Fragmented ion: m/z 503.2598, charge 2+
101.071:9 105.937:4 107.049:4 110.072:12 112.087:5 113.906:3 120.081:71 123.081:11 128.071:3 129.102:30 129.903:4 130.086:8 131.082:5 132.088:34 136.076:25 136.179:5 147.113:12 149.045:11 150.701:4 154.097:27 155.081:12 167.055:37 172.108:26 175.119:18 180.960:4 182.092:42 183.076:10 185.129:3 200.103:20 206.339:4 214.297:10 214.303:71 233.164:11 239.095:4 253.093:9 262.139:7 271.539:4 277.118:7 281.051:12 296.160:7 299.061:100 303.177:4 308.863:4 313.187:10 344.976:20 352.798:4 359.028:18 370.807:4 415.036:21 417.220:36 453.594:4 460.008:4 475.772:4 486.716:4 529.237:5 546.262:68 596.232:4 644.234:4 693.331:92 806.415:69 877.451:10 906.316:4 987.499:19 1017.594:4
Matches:
1) QALFENQR (99%)
Formula: C43H68N14O14
Theoretical neutral mass: 1004.5039 Da
Precursor error: +1.1 ppm
Share of listed intensity explained: 46%
Backbone bonds with an ion: 7 of 7
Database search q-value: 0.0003
Protein match: Glucose-6-phosphate isomerase (pgi, P52983)
Location: 403-410
Precursor neutral mass: 1004.505 Da
Residues the ladder does not order: none
Peak assignments:
101.071 9 a1
105.937 4 unassigned
107.049 4 unassigned
110.072 12 unassigned
112.087 5 imm R-NH3
113.906 3 unassigned
120.081 71 imm F
123.081 11 unassigned
128.071 3 unassigned
129.102 30 unassigned
129.903 4 unassigned
130.086 8 unassigned
131.082 5 unassigned
132.088 34 unassigned
136.076 25 unassigned
136.179 5 unassigned
147.113 12 unassigned
149.045 11 unassigned
150.701 4 unassigned
154.097 27 unassigned
155.081 12 unassigned
167.055 37 unassigned
172.108 26 a2
175.119 18 y1
180.960 4 unassigned
182.092 42 b2-H2O
183.076 10 b2-NH3
185.129 3 int(AL)
200.103 20 b2
206.339 4 unassigned
214.297 10 unassigned
214.303 71 unassigned
233.164 11 unassigned
239.095 4 unassigned
253.093 9 unassigned
262.139 7 unassigned
271.539 4 unassigned
277.118 7 int(FE)
281.051 12 unassigned
296.160 7 b3-NH3
299.061 100 unassigned
303.177 4 y2
308.863 4 unassigned
313.187 10 b3
344.976 20 unassigned
352.798 4 unassigned
359.028 18 unassigned
370.807 4 unassigned
415.036 21 unassigned
417.220 36 y3
453.594 4 unassigned
460.008 4 unassigned
475.772 4 unassigned
486.716 4 unassigned
529.237 5 y4-NH3
546.262 68 y4
596.232 4 unassigned
644.234 4 unassigned
693.331 92 y5
806.415 69 y6
877.451 10 y7
906.316 4 unassigned
987.499 19 unassigned
1017.594 4 unassigned

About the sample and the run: This sample is of Synechocystis sp. PCC 6803 origin. Experimental condition: strain: PCC 6803; material: cells; genotype: wild type with plasmid pVZ322S expressing Slr1079-3xFLAG; treatment: bait: Slr1079-3xFLAG; time: 24 h after rhamnose induction; medium: CD medium (high-density cultivation); extract: anti-FLAG co-immunoprecipitation eluate. Protein cleavage by trypsin. Instrument used: Q Exactive HF. Peaks come from MaxQuant's processed lists, in which most multiply charged fragments are given as 1+.